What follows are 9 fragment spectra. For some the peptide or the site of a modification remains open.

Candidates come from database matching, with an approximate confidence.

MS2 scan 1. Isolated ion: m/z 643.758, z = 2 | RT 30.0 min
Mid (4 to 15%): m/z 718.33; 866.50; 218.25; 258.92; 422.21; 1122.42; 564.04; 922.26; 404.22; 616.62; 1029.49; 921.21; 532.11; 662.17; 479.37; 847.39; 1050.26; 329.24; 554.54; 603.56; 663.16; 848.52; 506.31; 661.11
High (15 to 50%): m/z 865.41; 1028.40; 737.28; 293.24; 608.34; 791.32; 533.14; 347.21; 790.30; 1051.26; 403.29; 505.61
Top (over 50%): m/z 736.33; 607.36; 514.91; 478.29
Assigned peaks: 218.25 -> y_2 +AK, 347.21 -> y_3 +E, 478.29 -> y_4 +M, 607.36 -> y_5 +E, 736.33 -> y_6 +E, 865.41 -> y_7 +E, 1028.40 -> y_8 +Y, 514.91 -> y_8^2, 422.21 -> b_3 +EQ(deam)Y, 329.24 -> y_3-H2O, 718.33 -> y_6-H2O, 847.39 -> y_7-H2O, 533.14 -> b_4-H2O, 791.32 -> b_6-H2O, 922.26 -> b_7-H2O, 1122.42 -> b_9-H2O, 479.37 -> y_4+i, 608.34 -> y_5+i, 737.28 -> y_6+i, 848.52 -> y_7-H2O+i, 866.50 -> y_7+i, 1029.49 -> y_8+i
Rank 1: EQ(deam)YEEEMEAK, 95%
Modifications: deamidation on Q2 | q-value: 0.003 | Protein: Myosin-6 (Myh6, Q02566) | Neutral mass: 1285.501 Da | Stretches of unproven order: E1-Q2, A9-K10

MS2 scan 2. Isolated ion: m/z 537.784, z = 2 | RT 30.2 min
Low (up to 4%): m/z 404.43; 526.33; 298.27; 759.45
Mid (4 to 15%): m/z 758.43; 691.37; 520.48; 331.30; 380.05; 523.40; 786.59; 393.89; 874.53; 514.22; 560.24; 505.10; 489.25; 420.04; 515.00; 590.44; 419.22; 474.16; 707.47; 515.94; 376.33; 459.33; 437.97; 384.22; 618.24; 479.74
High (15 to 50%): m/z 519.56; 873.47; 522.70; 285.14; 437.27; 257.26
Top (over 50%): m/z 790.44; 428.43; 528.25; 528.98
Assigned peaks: 331.30 -> y_3 +SPK, 459.33 -> y_4 +Q, 560.24 -> y_5 +T, 691.37 -> y_6 +M, 790.44 -> y_7 +V, 285.14 -> b_3 +GNI, 384.22 -> b_4 +V, 257.26 -> a_3, 528.98 -> precursor-H2O^2
Rank 1: GNIVMTQSPK, 99%
Modifications: none | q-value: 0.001 | Neutral mass: 1073.553 Da | Stretches of unproven order: G1-I3, S8-K10

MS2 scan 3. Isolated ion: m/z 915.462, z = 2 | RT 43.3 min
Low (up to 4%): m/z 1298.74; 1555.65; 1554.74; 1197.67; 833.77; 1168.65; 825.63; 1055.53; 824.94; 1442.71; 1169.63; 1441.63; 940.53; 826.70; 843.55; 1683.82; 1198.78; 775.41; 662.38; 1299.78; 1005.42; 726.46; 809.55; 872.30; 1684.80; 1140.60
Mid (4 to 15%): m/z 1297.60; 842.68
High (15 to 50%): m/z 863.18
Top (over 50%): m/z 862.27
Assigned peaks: 775.41 -> y_7, 825.63 -> b_7, 940.53 -> b_8 +D, 1055.53 -> b_9 +D, 1168.65 -> b_10 +L, 1297.60 -> b_11 +E, 1554.74 -> b_14 +GSL, 1683.82 -> b_15 +E, 842.68 -> b_15^2, 826.70 -> b_7+i, 1169.63 -> b_10+i, 1298.74 -> b_11+i, 1555.65 -> b_14+i, 1684.80 -> b_15+i
Rank 1: VKLEQQVDDLEGSLEQ, 90%
Modifications: none | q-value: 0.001 | Neutral mass: 1828.909 Da | Stretches of unproven order: V1-V7, G12-L14

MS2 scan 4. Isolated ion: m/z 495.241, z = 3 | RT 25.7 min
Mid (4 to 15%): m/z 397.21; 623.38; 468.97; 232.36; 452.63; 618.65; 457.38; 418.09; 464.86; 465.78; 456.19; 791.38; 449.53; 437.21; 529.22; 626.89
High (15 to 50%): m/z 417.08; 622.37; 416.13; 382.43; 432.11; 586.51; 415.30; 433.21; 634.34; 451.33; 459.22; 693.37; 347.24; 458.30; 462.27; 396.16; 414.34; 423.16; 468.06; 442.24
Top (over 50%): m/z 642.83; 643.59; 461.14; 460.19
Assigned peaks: 232.36 -> y_2 +GR, 622.37 -> y_5 +M(ox)QN(deam), 693.37 -> y_6 +A, 461.14 -> y_8^2 +NI, 529.22 -> y_9^2 +H, 586.51 -> y_10^2 +N, 642.83 -> y_11^2 +I, 791.38 -> b_7, 396.16 -> b_7^2, 432.11 -> b_8^2 +A, 626.89 -> b_11^2 +M(ox)QN(deam), 458.30 -> y_4-NH3, 347.24 -> y_3 or y_6^2, 623.38 -> y_5+i
Rank 1: AQINHNIAM(ox)QN(deam)GR, 95%
Modifications: oxidation on M9 and deamidation on N11 | Protein: Myozenin-2 (Myoz2, Q9JJW5) | Neutral mass: 1482.701 Da | Stretches of unproven order: A1-Q2, N6-I7, M9-N11, G12-R13

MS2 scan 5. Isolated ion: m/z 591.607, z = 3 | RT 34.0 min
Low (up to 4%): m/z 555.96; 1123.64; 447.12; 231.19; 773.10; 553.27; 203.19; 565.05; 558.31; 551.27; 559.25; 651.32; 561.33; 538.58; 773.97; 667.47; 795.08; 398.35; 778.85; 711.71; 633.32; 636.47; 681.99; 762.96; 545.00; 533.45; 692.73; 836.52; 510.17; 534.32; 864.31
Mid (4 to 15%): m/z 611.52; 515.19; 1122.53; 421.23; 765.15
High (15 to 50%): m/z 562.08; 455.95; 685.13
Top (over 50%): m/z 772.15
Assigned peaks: 538.58 -> y_4, 455.95 -> y_7^2 +DKE, 1122.53 -> y_9 +PD, 562.08 -> y_9^2, 611.52 -> y_10^2 +V, 685.13 -> y_11^2 +F, 772.15 -> y_12^2 +C(pam), 515.19 -> y_12^3, 558.31 -> y_13^3 +E, 231.19 -> b_2 +TE, 651.32 -> b_5 +C(pam)FV, 1123.64 -> y_9+i
Rank 1: TEC(pam)FVPDDKEEYVK, 90%
Modifications: propionamide on C3 | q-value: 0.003 | Protein: Myosin-6 (Myh6, Q02566) | Neutral mass: 1771.799 Da | Stretches of unproven order: P6-D7, D8-E10, E11-K14

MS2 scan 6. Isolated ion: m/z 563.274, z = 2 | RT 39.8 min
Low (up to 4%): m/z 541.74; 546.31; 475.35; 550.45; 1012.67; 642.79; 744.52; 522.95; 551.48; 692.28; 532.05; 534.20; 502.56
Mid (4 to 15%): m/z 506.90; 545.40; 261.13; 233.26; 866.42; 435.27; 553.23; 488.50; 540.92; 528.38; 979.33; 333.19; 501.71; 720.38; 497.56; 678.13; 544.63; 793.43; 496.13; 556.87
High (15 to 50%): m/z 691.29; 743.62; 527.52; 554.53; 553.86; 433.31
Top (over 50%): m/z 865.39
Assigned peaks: 333.19 -> y_2 +WK, 475.35 -> y_4 +AA, 691.29 -> y_6 +SE, 865.39 -> y_7 +C(pam), 433.31 -> y_7^2, 506.90 -> y_8^2 +F, 261.13 -> b_2 +IF, 435.27 -> b_3 +C(pam), 793.43 -> b_7, 979.33 -> b_8 +W, 233.26 -> a_2, 554.53 -> precursor-H2O^2, 692.28 -> y_6+i, 866.42 -> y_7+i
Rank 1: IFC(pam)SEAAWK, 90%
Modifications: propionamide on C3 | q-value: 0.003 | Protein: Very long-chain specific acyl-CoA dehydrogenase, mitochondrial (Acadvl, P50544) | Neutral mass: 1124.533 Da | Stretches of unproven order: S4-E5

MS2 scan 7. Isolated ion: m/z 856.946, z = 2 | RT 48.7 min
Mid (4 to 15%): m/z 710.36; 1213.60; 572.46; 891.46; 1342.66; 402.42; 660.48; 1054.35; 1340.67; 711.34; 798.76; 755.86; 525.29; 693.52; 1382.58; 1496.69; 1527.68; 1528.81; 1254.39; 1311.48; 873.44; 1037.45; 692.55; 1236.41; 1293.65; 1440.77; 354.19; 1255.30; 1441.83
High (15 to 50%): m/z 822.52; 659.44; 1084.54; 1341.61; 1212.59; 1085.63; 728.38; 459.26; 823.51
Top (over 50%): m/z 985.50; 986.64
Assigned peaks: 402.42 -> y_4, 459.26 -> y_5 +G, 572.46 -> y_6 +I, 659.44 -> y_7 +S, 822.52 -> y_8 +Y, 985.50 -> y_9 +Y, 1084.54 -> y_10 +V, 1212.59 -> y_11 +Q, 1341.61 -> y_12 +Q(deam), 1440.77 -> y_13 +V, 1527.68 -> y_14 +S, 728.38 -> b_7, 891.46 -> b_8 +Y, 1054.35 -> b_9 +Y, 1254.39 -> b_11 +SI, 1311.48 -> b_12 +G, 1382.58 -> b_13 +A, 354.19 -> b_4-H2O, 710.36 -> b_7-H2O, 873.44 -> b_8-H2O, 1037.45 -> b_9-NH3, 1236.41 -> b_11-H2O, 1293.65 -> b_12-H2O, 660.48 -> y_7+i, 823.51 -> y_8+i, 986.64 -> y_9+i, 1085.63 -> y_10+i, 1213.60 -> y_11+i, 1255.30 -> b_11+i, 1342.66 -> y_12+i, 1441.83 -> y_13+i, 1528.81 -> y_14+i
Rank 1: GQSVQ(deam)QVYYSIGALAK, 65%; GQSVQQ(deam)VYYSIGALAK, 35%
The peaks do not settle the modification site.
Protein: Myosin-6 (Myh6, Q02566) | Neutral mass: 1711.877 Da

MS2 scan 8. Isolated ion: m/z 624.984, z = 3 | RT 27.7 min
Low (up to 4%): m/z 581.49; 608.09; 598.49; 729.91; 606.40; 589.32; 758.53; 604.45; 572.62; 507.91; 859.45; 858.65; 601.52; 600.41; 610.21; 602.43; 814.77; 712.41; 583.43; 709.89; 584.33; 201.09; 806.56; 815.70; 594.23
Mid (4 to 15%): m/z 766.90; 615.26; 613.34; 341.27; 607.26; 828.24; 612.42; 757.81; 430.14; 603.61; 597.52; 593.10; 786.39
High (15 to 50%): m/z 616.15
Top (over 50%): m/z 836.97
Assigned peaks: 341.27 -> y_3 +PPK, 712.41 -> y_6 +QQ(deam)N, 859.45 -> y_7 +M(ox), 601.52 -> y_10^2 +DQV, 729.91 -> y_12^2 +KE, 786.39 -> y_13^2 +I, 836.97 -> y_14^2 +T, 201.09 -> b_2 +TV, 507.91 -> b_9^2, 581.49 -> b_10^2 +M(ox), 709.89 -> b_12^2 +QQ(deam), 766.90 -> b_13^2 +N
Rank 1: TVTIKEDQVM(ox)QQ(deam)NPPK, 45%; TVTIKEDQVM(ox)Q(deam)QNPPK, 40%; TVTIKEDQVM(ox)QQN(deam)PPK, 15%
The peaks do not settle the modification site.
Protein: Myosin-6 (Myh6, Q02566) | Neutral mass: 1871.930 Da

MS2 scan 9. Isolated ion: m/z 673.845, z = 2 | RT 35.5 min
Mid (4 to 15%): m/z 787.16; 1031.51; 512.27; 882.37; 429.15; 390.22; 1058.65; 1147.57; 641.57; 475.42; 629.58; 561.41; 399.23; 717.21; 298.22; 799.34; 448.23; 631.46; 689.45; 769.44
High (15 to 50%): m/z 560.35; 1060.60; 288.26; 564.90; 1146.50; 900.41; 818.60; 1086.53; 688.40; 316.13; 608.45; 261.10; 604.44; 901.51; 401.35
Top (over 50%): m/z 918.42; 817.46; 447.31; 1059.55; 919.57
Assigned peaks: 261.10 -> y_3 +GGK, 390.22 -> y_4 +E, 447.31 -> y_5 +G, 560.35 -> y_6 +L, 688.40 -> y_7 +Q, 817.46 -> y_8 +E, 918.42 -> y_9 +T, 1031.51 -> y_10 +L, 1146.50 -> y_11 +D, 316.13 -> b_3 +ISD, 900.41 -> b_8, 1086.53 -> b_10 +GE, 799.34 -> y_8-H2O, 564.90 -> y_11-H2O^2, 608.45 -> y_12-H2O^2, 298.22 -> b_3-H2O, 512.27 -> b_5-H2O, 769.44 -> b_7-H2O, 882.37 -> b_8-H2O, 288.26 -> a_3, 429.15 -> b_4 or y_5-H2O, 448.23 -> y_5+i, 561.41 -> y_6+i, 689.45 -> y_7+i, 818.60 -> y_8+i, 901.51 -> b_8+i, 919.57 -> y_9+i, 1147.57 -> y_11+i
Rank 1: ISDLTEQLGEGGK, 99%
Modifications: none | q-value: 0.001 | Protein: Myosin-6 (Myh6, Q02566) | Neutral mass: 1345.675 Da | Stretches of unproven order: I1-S2, G11-K13

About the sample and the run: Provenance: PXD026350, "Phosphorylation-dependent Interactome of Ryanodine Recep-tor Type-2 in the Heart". The material is from Mus musculus. The sample: material: heart ventricle lysate; treatment: IgG isotype control antibody. The peptides result from digestion with trypsin. MS instrument: LTQ Orbitrap Discovery | fragmentation: CID. MS2 resolution: low (0.5 m/z tolerance).